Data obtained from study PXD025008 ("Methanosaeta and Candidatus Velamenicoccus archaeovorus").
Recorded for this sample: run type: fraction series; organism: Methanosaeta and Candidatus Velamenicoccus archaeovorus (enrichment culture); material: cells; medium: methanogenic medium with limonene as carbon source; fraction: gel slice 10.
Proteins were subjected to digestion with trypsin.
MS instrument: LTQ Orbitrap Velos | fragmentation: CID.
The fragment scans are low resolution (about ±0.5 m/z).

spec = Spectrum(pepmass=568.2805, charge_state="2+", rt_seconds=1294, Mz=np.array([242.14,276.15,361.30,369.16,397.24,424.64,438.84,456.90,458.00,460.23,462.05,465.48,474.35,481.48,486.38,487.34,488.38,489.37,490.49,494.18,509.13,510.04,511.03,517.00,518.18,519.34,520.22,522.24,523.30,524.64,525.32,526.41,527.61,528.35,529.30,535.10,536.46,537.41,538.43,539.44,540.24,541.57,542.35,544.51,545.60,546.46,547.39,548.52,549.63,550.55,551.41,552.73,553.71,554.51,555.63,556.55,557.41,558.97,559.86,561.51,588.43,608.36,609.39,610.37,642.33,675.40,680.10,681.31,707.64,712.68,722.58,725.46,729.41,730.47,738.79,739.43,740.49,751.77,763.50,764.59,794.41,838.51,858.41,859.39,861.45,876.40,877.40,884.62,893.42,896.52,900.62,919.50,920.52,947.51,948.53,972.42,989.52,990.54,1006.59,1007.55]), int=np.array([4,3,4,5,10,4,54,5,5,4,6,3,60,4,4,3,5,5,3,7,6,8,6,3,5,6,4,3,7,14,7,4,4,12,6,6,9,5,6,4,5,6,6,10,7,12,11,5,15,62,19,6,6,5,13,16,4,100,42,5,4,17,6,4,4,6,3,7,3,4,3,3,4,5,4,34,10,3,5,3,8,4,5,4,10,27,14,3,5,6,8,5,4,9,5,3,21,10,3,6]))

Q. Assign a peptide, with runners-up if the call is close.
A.
- STAHMNSFIK [almost certain]

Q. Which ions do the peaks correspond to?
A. y5 = 608.36, y6 = 739.43, y8 = 947.51, y8²⁺ = 474.35, b4 = 397.24, b5 = 528.35, b6 = 642.33, b7 = 729.41, b9 = 989.52, b9-NH3 = 972.42, y7²⁺ or b8²⁺ = 438.84, b8 or y7 = 876.40, precursor-H2O²⁺ = 558.97, b5 iso1 = 529.30, y5 iso1 = 609.39, y6 iso1 = 740.49, y8 iso1 = 948.53, b9 iso1 = 990.54

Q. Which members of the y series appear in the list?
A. y5, y6 and y8.